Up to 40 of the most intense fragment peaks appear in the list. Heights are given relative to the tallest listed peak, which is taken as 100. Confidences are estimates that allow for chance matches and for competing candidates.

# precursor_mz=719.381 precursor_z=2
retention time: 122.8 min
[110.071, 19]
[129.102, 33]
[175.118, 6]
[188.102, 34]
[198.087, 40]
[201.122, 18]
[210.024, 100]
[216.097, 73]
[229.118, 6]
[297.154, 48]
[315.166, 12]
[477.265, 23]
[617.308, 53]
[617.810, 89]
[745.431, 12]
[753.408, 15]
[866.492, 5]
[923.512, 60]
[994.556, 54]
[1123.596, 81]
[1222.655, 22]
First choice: NTVEAGLYITAGTK [99%]
Modifications: none
Elemental formula: C63H104N16O22
Theoretical neutral mass: 1436.7511 Da
Backbone bonds with an ion: 7 of 13
Protein's organism: Pseudomonas putida
Fragment matches:
| m/z | ion |
|---|---|
| 129.102 | y1-H2O |
| 188.102 | a2 |
| 198.087 | b2-H2O |
| 201.122 | internal TV |
| 216.097 | b2 |
| 229.118 | internal VE |
| 297.154 | b3-H2O |
| 315.166 | b3 |
| 477.265 | y5 |
| 753.408 | y7 |
| 866.492 | y8 |
| 923.512 | y9 |
| 994.556 | y10 |
| 1123.596 | y11 |
| 1222.655 | y12 |

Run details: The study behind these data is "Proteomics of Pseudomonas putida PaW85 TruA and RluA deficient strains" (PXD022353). The sample analysed here came from Pseudomonas putida KT2440. The sample: strain: PaW85 (KT2440 isogenic); material: whole cells; genotype: wild type; medium: M9 glucose + casamino acids; time: mid-log phase. Proteolysis was carried out with trypsin. Spectra from LTQ Orbitrap XL.